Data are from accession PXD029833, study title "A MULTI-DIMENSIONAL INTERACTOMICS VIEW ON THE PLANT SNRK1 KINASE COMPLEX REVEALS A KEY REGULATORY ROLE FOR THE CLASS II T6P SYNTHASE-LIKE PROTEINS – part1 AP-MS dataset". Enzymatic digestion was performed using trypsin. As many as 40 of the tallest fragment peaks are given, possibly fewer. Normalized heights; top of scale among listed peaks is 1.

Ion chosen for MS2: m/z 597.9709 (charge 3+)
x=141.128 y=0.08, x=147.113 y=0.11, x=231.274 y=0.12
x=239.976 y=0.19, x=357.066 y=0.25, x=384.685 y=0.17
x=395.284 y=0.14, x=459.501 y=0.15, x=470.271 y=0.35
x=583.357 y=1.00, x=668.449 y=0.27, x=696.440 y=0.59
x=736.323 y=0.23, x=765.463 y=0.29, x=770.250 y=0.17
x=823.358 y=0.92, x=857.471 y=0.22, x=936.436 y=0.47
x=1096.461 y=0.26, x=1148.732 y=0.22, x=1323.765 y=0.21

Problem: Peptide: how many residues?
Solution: Its length is 15 residues.

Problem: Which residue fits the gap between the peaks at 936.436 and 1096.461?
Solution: A difference of 160.025 is observed; it matches cysteine (C) with carbamidomethylation, residue mass 160.031.

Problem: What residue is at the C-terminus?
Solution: Lysine (K).

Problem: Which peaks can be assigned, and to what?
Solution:
  147.113 y(1) +K
  736.323 y(6)
  823.358 y(7) +S
  936.436 y(8) +L
  1096.461 y(9) +C[Carbamidomethyl]
  470.271 b(4)
  583.357 b(5) +L
  696.440 b(6) +L
  668.449 a(6)

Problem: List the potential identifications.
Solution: RLAELLC[Carbamidomethyl]LSMEEAEK (99%)

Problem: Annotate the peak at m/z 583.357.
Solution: m/z 583.357 is identified as b(5), representing the first 5 residues (RLAEL), charge 1+.

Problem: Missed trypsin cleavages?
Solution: Missed cleavages: 1; C-terminal to R1.

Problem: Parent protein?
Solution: 26S proteasome non-ATPase regulatory subunit 12 homolog A (RPN5A, Q9FIB6), residues 360 to 374; number of other genes with the same peptide: 1.